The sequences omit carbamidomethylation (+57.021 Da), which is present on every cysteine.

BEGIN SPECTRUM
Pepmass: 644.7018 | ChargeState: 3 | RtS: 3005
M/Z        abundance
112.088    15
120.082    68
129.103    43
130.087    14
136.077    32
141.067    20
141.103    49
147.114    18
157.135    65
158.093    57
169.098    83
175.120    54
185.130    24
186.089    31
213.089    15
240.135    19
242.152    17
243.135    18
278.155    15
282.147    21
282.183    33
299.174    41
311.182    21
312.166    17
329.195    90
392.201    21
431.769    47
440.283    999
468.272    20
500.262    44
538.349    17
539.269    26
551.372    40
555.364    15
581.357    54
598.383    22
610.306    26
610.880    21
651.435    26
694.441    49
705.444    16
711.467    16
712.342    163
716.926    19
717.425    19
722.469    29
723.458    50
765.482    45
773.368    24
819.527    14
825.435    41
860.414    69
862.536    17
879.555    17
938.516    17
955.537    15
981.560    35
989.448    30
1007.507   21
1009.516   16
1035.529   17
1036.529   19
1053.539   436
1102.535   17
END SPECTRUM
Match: AGTNRPDILDPALLRPGR - high
Modifications: none | Theoretical neutral mass: 1931.0701 Da | Mass error: +7.0 ppm | Bond coverage: 9 of 17 | From protein: Mitochondrial inner membrane m-AAA protease component AFG3L2 (AFG3L2, Q9Y4W6) | Neutral mass: 1931.084 Da | Stretches of unproven order: A1-R5, P6-D7, P11-A12, L14-R15, P16-G17
Labelled peaks: 175.120 y1 | 329.195 y3 | 598.383 y5 | 711.467 y6 | 879.555 y8 | 440.283 y8 2+ | 610.880 y11 2+ | 716.926 y13 2+ | 500.262 b5 | 712.342 b7 | 825.435 b8 | 938.516 b9 | 1053.539 b10 | 158.093 y1-NH3 | 311.182 y3-H2O | 312.166 y3-NH3 | 468.272 y4-NH3 | 581.357 y5-NH3 | 694.441 y6-NH3 | 765.482 y7-NH3 | 862.536 y8-NH3 | 431.769 y8-NH3 2+ | 1035.529 b10-H2O | 141.103 internal PA-CO | 157.135 internal AL-CO | 169.098 internal PA | 185.130 internal AL | 213.089 internal PD | 282.183 internal PAL | 551.372 internal PALLR | 112.088 immonium R-NH3 | 717.425 y13 2+ M+1 | 1036.529 b10-H2O M+1

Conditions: Material from Homo sapiens was analysed. Frag. method: HCD.